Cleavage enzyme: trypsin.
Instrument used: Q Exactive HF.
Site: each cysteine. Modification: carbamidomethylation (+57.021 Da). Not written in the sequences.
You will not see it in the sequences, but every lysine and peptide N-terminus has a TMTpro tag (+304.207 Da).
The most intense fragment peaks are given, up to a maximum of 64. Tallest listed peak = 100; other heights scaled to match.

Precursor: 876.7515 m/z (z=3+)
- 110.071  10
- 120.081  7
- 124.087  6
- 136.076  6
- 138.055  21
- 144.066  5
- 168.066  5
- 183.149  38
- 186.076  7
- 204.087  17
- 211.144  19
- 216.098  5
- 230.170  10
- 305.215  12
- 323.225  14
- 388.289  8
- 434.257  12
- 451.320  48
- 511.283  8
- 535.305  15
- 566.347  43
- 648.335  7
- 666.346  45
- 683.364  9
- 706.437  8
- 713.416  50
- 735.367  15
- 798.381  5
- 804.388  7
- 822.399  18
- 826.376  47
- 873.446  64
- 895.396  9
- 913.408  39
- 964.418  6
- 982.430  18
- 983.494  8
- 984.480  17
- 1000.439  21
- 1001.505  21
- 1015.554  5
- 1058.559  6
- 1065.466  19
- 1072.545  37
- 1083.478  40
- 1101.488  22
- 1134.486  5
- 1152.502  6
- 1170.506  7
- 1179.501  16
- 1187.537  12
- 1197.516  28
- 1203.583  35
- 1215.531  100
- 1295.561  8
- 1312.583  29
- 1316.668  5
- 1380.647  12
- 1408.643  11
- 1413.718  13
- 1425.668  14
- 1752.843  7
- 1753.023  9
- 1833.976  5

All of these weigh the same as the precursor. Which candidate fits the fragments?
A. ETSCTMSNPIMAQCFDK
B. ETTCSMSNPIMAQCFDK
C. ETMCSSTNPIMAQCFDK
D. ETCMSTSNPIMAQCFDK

Candidate C, ETMCSSTNPIMAQCFDK.

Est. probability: 0.99
Peak identities:
mz,ion
120.081,imm(F)
183.149,internal PI-CO
211.144,internal PI
216.098,internal TN
305.215,cleaved tag
434.257,b1
451.320,y1
535.305,b2
566.347,y2
648.335,b3-H2O
666.346,b3
713.416,y3
798.381,a4
826.376,b4
873.446,y4
895.396,b5-H2O
913.408,b5
982.430,b6-H2O
983.494,y5-H2O
984.480,y5-NH3
1000.439,b6
1001.505,y5
1072.545,y6
1083.478,b7-H2O
1101.488,b7
1187.537,a8
1197.516,b8-H2O
1203.583,y7
1215.531,b8
1295.561,b9-NH3
1312.583,b9
1316.668,y8
1408.643,b10-NH3
1413.718,y9
1425.668,b10